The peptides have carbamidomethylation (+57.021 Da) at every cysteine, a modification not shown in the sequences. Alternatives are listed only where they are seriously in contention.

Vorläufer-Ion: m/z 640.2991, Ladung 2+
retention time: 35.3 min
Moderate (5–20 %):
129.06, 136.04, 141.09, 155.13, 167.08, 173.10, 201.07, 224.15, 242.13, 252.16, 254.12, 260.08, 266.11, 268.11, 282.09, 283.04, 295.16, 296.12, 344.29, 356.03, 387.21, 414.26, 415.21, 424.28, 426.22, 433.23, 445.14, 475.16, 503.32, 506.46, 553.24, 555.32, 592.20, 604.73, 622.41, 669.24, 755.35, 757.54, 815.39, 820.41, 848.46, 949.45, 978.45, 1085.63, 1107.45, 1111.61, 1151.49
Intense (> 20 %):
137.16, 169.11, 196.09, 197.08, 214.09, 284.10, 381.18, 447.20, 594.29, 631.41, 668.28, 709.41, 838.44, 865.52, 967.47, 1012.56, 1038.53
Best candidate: QIAEEDFYEK(+8.01) - confident
PTMs: a heavy SILAC label on K10
Chemical formula: C51[13C]6H82N10[15N]2O21
Theoretical neutral mass: 1278.5859 Da
Share of listed intensity explained: 58%
Bonds covered: 9 of 9
Protein: DNA replication licensing factor MCM7 (MCM7, P33993)
Precursor neutral mass: 1278.584 Da
Order taken from the database: none
Ion assignments: [(136.04, "Y immonium"), (137.16, "y1-H2O"), (155.13, "y1"), (214.09, "a2"), (224.15, "b2-H2O"), (242.13, "b2"), (266.11, "y2-H2O"), (284.10, "y2"), (295.16, "b3-H2O"), (296.12, "b3-NH3"), (414.26, "a4"), (424.28, "b4-H2O"), (447.20, "y3"), (553.24, "b5-H2O"), (594.29, "y4"), (631.41, "precursor-H2O(2+)"), (668.28, "b6-H2O"), (709.41, "y5"), (815.39, "b7-H2O"), (820.41, "y6-H2O"), (838.44, "y6"), (949.45, "y7-H2O"), (967.47, "y7"), (978.45, "b8-H2O"), (1038.53, "y8"), (1107.45, "b9-H2O"), (1151.49, "y9")]

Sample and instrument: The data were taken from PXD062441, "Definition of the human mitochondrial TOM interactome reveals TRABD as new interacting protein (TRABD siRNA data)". The origin of the sample is Homo sapiens. Sample details: strain: HEK293 Flp-In T-REx; material: whole cell lysate; medium: SILAC DMEM high glucose with 10% dialyzed FBS; time: 72 h after siRNA transfection; silac mix: TRABD siRNA versus non-targeting siRNA. The peptides result from digestion with trypsin. The instrument in this experiment was Orbitrap Ascend; ions were fragmented by HCD. Fragments were measured at unit resolution, so match them within 0.5 m/z.